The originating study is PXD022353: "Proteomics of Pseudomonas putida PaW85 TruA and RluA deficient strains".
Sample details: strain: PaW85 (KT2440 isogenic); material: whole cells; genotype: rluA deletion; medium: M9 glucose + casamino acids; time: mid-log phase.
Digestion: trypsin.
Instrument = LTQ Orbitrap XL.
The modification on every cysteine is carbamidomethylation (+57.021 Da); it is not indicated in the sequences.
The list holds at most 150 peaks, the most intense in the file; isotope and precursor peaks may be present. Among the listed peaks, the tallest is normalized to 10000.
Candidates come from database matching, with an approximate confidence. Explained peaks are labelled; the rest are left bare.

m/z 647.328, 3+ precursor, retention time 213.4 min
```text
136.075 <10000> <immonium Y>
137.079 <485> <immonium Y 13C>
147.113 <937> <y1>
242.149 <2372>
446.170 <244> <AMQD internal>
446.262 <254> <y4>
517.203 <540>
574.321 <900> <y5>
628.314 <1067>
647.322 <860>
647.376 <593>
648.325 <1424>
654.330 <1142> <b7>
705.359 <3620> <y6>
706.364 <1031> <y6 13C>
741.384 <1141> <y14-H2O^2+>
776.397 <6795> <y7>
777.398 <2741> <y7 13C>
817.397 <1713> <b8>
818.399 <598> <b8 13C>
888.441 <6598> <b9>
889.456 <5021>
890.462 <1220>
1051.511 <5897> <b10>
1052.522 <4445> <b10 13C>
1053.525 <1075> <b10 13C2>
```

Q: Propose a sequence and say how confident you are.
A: FVGHAAAYAYLAMQDAIK
Estimated probability: 99%

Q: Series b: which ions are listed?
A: b7, b8, b9 and b10.

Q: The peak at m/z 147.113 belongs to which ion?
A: The peak at m/z 147.113 is y1: the last residue (K), charge 1+.

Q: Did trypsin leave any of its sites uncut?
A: No.

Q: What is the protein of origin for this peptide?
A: 3-oxoacyl-[acyl-carrier-protein] synthase 1 (fabB, Q88FC3), residues 67 to 84.